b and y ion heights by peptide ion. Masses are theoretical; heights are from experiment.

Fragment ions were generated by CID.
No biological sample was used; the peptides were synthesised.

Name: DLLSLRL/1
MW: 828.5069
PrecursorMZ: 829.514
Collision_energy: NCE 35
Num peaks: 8
288.20 10 y2
342.20 10 b3
401.29 10 y3
429.23 30 b4
488.32 20 y4
601.40 120 y5
698.42 140 b6
714.49 999 y6

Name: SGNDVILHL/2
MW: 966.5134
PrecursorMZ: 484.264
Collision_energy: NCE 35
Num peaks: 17
145.06 20 b2
259.10 40 b3
269.16 310 y2
374.13 330 b4
382.24 400 y3
412.24 270 y7(2+)
418.72 270 b8(2+)
440.75 30 y8(2+)
473.20 380 b5
495.33 999 y4
586.28 150 b6
594.40 410 y5
699.37 120 b7
709.42 270 y6
823.47 120 y7
836.43 140 b8
880.49 20 y8

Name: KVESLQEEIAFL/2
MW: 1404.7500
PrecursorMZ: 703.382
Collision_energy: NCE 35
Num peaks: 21
279.17 170 y2
350.21 50 y3
357.21 30 b3
444.25 20 b4
463.29 30 y4
472.24 10 b8(2+)
528.78 60 b9(2+)
557.33 120 b5
564.30 240 b10(2+)
592.33 30 y5
637.83 739 b11(2+)
685.39 999 b6
721.38 30 y6
814.43 60 b7
849.44 60 y7
943.47 80 b8
962.52 10 y8
1049.55 20 y9
1056.56 260 b9
1127.59 480 b10
1274.66 20 b11